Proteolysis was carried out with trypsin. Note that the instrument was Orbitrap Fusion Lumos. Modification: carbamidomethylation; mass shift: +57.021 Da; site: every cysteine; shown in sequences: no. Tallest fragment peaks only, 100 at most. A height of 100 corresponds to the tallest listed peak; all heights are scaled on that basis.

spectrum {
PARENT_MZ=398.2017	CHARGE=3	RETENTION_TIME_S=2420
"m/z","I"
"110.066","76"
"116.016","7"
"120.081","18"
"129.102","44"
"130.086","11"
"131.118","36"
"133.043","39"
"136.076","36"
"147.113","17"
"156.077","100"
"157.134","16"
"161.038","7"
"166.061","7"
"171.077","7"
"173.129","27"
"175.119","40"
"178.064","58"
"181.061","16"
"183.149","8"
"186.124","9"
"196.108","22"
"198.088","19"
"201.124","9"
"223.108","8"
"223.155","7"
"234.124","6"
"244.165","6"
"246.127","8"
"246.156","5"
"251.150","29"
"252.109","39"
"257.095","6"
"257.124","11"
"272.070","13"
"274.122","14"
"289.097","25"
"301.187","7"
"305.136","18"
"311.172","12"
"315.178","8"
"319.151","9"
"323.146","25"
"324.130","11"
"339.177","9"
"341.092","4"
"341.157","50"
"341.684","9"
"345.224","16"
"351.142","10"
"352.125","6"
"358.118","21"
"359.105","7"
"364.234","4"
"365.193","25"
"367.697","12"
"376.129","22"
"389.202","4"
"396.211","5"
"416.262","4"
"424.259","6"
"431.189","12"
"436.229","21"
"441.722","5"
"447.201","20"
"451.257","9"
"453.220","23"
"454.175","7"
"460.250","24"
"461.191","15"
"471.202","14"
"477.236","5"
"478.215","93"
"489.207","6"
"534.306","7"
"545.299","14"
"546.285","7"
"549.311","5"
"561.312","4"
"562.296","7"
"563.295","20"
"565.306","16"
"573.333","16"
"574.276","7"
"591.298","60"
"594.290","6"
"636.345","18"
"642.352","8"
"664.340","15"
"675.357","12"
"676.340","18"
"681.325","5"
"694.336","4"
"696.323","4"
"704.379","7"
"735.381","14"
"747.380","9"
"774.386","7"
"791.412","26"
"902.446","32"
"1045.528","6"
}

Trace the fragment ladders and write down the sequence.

Neutral precursor mass: 1191.583 Da, from m/z 398.2017 at charge 3+.

y ladder as read from the C-terminus, with water plus a proton (19.018) as the base:
y1 156.077: +137.059 = H
y3 341.157: +185.080 = a gap that may be A + N, or G + Q (this step gives no order)
y4 478.215: +137.058 = H
y5 591.298: +113.083 = L/I
y6 704.379: +113.081 = L/I
y7 791.412: +87.033 = S
Last y ion to whole peptide (MH+): 401.18 = residues left unassigned

Starting from a proton (1.007), the b series reads from the N-terminus:
b2 274.122: +273.115 = a gap that may be C(+57.02) + L/I, or S + W (this step gives no order)
b4 489.207: +215.085 = a gap that may be N + T, or Q + S (this step gives no order)

Between the cleavages of b 274.122 and y 791.412, by the precursor mass: 128.06 = Q

Result: <gap 273.115>QSLLH<gap 185.080>H, incomplete where a mass is shown. I and L are not distinguished.

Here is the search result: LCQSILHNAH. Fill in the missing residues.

LC[+57.0215] weighs 273.115, for the gap of 273.115.
NA weighs 185.080, for the gap of 185.080.
The peptide's calculated mass is 1191.582 Da.

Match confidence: 99%
Peaks accounted for: 133.043 -> immonium C(cam), 156.077 -> y1, 246.127 -> a2, 274.122 -> b2, 323.146 -> y3-H2O, 324.130 -> y3-NH3, 341.157 -> y3, 358.118 -> int. CQS-H2O, 364.234 -> int. ILH, 365.193 -> int. LHN, 376.129 -> int. CQS, 396.211 -> y7^2+, 436.229 -> int. LHNA, 461.191 -> y4-NH3, 471.202 -> b4-H2O, 478.215 -> y4, 489.207 -> b4, 574.276 -> y5-NH3, 591.298 -> y5, 704.379 -> y6, 774.386 -> y7-NH3, 791.412 -> y7, 902.446 -> y8-NH3